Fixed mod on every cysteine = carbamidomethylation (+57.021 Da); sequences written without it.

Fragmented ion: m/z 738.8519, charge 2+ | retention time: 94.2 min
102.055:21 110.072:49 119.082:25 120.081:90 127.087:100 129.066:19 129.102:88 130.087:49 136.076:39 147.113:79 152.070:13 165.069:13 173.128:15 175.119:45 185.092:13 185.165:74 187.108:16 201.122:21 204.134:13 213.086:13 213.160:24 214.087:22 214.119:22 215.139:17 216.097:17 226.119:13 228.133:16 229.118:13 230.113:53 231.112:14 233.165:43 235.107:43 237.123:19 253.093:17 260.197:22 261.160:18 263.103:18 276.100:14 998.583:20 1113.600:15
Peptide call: LFM[+15.9949]QM[+15.9949]NEQYLK 90%
Elemental formula: C65H101N15O20S2
Monoisotopic mass: 1475.6789 Da
Mass error: +7.0 ppm
Bonds covered: 3 of 10
Organism: Taeniopygia guttata
Measured neutral mass: 1475.689 Da
Residues whose order the peaks leave open: L1-F2, M3-Y9
Annotation:
102.055 21 imm E
110.072 49 n/a
119.082 25 n/a
120.081 90 imm F
127.087 100 n/a
129.066 19 n/a
129.102 88 y1-H2O
130.087 49 y1-NH3
136.076 39 imm Y
147.113 79 y1
152.070 13 n/a
165.069 13 n/a
173.128 15 n/a
175.119 45 n/a
185.092 13 n/a
185.165 74 n/a
187.108 16 n/a
201.122 21 n/a
204.134 13 n/a
213.086 13 n/a
213.160 24 n/a
214.087 22 n/a
214.119 22 n/a
215.139 17 n/a
216.097 17 n/a
226.119 13 n/a
228.133 16 n/a
229.118 13 n/a
230.113 53 n/a
231.112 14 n/a
233.165 43 a2
235.107 43 n/a
237.123 19 n/a
253.093 17 n/a
260.197 22 y2
261.160 18 b2
263.103 18 n/a
276.100 14 n/a
998.583 20 n/a
1113.600 15 n/a

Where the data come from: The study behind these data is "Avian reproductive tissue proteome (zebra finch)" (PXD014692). In terms of species, the sample is from Taeniopygia guttata. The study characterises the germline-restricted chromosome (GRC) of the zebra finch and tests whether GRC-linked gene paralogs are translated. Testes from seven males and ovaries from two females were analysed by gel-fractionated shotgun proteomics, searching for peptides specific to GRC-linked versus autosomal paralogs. Gonads dounced in RIPA buffer, 150 µg protein run on NuPAGE gel, 4 molecular-weight fractions per sample, in-gel trypsin digestion, StageTip desalting; EASY-nLC 1200 C18 215-min gradient, Q Exactive HF Top20 DDA, MaxQuant LFQ. Sample details: run type: fraction series; extract: RIPA buffer protein extract, SDS-PAGE in-gel tryptic digest. The proteins were cleaved with trypsin. Acquired with HCD fragmentation.